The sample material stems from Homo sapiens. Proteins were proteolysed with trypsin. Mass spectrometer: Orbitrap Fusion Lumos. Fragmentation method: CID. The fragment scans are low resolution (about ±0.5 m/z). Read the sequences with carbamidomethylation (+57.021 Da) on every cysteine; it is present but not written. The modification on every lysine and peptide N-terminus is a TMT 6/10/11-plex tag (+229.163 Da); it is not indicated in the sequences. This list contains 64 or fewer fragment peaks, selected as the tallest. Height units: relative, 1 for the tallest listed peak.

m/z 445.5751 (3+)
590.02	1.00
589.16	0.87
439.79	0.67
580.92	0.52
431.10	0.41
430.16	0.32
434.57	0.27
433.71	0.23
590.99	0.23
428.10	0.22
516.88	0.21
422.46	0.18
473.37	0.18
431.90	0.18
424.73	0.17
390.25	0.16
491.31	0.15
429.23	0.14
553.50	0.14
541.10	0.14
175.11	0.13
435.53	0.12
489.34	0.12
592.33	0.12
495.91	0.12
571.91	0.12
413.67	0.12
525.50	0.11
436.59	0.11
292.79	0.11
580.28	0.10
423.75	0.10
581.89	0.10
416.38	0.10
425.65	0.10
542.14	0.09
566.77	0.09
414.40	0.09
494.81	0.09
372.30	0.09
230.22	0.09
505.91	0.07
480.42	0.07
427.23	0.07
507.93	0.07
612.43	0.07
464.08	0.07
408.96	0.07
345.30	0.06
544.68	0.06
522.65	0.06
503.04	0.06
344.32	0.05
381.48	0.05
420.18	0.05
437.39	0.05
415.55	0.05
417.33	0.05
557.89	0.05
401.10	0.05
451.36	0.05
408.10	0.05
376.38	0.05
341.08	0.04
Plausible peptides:
* RGWNTTSQR (probable, 95%)
Elemental formula: C53[13C]4H92N19[15N]O17
Calculated monoisotopic mass: 1333.7054 Da
Share of listed intensity explained: 22%
Bonds covered: 5 of 8
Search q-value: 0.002
Protein: Nucleoporin NUP42 (NUP42, O15504)
Species: Homo sapiens
Precursor neutral mass: 1333.703 Da
Order not shown by the fragments: R1-N4
Fragment annotation: y1 = 175.11 | y3 = 390.25 | y4 = 491.31 | y5 = 592.33 | b6^2 = 473.37 | b7^2 = 516.88 | b8^2 = 580.92 | b4^2 or y3-H2O = 372.30 | precursor-H2O^3 = 439.79